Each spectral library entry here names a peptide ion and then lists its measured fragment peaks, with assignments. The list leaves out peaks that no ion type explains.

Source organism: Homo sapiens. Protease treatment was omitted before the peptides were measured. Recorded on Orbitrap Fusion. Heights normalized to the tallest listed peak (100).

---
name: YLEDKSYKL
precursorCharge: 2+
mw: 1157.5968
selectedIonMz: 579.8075
mz: [84.081, 86.096, 136.076, 249.160, 277.155, 638.389, 753.416, 864.449, 882.459, 995.545, 1027.510, 1158.607]
intensity: [2, 2, 10, 6, 2, 1, 2, 2, 7, 3, 1, 100]
ann: ["imm(K-NH3)", "imm(L/I)", "imm(Y)", "a2", "b2", "y5", "y6", "y7-H2O", "y7", "y8", "b8", "p"]
How sure: 99%

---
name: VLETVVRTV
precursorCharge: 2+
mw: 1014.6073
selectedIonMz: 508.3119
mz: [86.096, 100.076, 118.086, 185.165, 213.160, 300.192, 342.203, 375.236, 474.305, 542.320, 573.373, 674.420, 785.450, 797.489, 803.463, 898.536, 916.546, 1015.615]
intensity: [38, 23, 6, 31, 22, 8, 6, 10, 29, 8, 12, 40, 11, 8, 100, 6, 11, 74]
ann: ["imm(L/I)", "y1-H2O", "y1", "a2", "b2", "int TVV", "b3", "y3", "y4", "b5", "y5", "y6", "y7-H2O", "b7", "y7", "b8", "y8", "p"]
How sure: 99%